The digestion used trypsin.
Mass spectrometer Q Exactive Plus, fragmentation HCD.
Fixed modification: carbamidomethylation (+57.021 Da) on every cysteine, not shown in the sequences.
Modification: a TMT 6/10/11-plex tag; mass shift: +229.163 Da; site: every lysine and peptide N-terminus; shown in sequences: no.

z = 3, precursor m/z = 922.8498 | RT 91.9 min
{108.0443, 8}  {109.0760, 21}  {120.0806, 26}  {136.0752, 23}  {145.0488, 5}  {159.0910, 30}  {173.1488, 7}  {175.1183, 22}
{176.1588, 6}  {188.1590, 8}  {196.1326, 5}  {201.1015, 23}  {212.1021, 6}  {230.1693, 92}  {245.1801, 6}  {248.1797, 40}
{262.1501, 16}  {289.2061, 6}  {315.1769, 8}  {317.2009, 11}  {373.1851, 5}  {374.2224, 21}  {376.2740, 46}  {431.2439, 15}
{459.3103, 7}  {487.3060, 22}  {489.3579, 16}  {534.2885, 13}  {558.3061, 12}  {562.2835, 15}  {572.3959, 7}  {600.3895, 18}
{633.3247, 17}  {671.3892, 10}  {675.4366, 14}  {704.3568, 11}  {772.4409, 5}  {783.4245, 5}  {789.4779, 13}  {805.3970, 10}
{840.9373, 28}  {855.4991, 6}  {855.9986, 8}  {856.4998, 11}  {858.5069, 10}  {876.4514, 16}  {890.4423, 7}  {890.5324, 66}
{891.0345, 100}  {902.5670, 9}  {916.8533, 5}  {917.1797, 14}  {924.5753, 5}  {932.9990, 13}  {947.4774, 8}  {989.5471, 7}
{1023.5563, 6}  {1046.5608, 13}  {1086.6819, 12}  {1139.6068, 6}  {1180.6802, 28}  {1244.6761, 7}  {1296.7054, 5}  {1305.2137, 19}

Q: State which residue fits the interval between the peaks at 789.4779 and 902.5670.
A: The match is leucine or isoleucine (L/I): gap 113.0891, residue mass 113.0841.

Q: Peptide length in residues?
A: The peptide is 19 residues long.

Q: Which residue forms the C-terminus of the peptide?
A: K, lysine.

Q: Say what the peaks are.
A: imm. F at 120.0806; imm. W at 159.0910; cleaved tag at 230.1693; y(2)++ at 245.1801; a(1) at 289.2061; b(1) at 317.2009; y(1) at 376.2740; b(2) at 431.2439; y(2) at 489.3579; a(3) at 534.2885; b(3) at 562.2835; b(4) at 633.3247; y(3) at 675.4366; b(5) at 704.3568; b(11)++ at 783.4245; y(4) at 789.4779; b(6) at 805.3970; b(12)++ at 840.9373; y(5) at 902.5670; precursor-H2O+++ at 916.8533; precursor-NH3+++ at 917.1797; b(14)++ at 932.9990; b(8) at 947.4774; b(15)++ at 989.5471; b(16)++ at 1046.5608; y(7) at 1086.6819; b(17)++ at 1139.6068

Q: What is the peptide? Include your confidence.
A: SNMAATAAFNKDALLNWLK
Confidence in the match: 99%

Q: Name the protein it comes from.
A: Phosphatidylinositol 4,5-bisphosphate 3-kinase catalytic subunit delta isoform (Pik3cd, O35904), residues 841 to 859 (other genes whose proteins hold it: 1).

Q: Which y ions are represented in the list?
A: y1, y2, y3, y4, y5 and y7.

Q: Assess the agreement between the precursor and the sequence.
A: The error is -8.4 ppm relative to the theoretical m/z of 922.8575.